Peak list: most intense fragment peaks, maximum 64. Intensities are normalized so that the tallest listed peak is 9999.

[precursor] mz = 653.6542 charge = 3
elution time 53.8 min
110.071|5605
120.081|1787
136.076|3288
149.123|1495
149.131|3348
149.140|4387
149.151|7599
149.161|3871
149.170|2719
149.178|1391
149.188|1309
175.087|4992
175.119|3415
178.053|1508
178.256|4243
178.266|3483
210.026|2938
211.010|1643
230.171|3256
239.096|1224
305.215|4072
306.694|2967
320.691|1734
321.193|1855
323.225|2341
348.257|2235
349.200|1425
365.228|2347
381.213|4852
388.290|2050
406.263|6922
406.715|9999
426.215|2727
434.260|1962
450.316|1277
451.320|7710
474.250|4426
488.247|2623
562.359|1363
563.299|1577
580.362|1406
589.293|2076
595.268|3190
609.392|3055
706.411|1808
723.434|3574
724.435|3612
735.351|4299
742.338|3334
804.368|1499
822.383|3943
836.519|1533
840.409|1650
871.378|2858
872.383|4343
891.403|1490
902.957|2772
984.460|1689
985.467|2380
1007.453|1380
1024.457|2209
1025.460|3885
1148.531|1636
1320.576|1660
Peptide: (tmtpro)-TPHGDYIEFPC(cam)YR (almost certain)
Modifications: a TMTpro tag on the N-terminus and carbamidomethylation on C11; Theoretical neutral mass: 1957.9317 Da; Precursor error: +4.6 ppm; Matched intensity: 27%; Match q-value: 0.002; Source protein: Polyunsaturated fatty acid 5-lipoxygenase (Alox5, P48999); Protein's organism: Mus musculus; Neutral mass: 1957.941 Da
Interpreted peaks:
b5++: 406.72
b1: 406.26
imm H: 110.07
cleaved tag: 305.22
y1: 175.12
y5: 742.34
imm Y: 136.08
y4: 595.27
y6: 871.38
b6++: 488.25
imm F: 120.08
b3++: 320.69
y7: 984.46
b4++: 349.20

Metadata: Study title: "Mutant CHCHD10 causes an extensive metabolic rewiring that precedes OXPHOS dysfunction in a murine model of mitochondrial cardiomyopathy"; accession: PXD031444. Taxonomy: Mus musculus. The sample: material: heart. Digestion enzyme: trypsin. The fragmentation method was HCD, and the measurements were made on Orbitrap Fusion Lumos.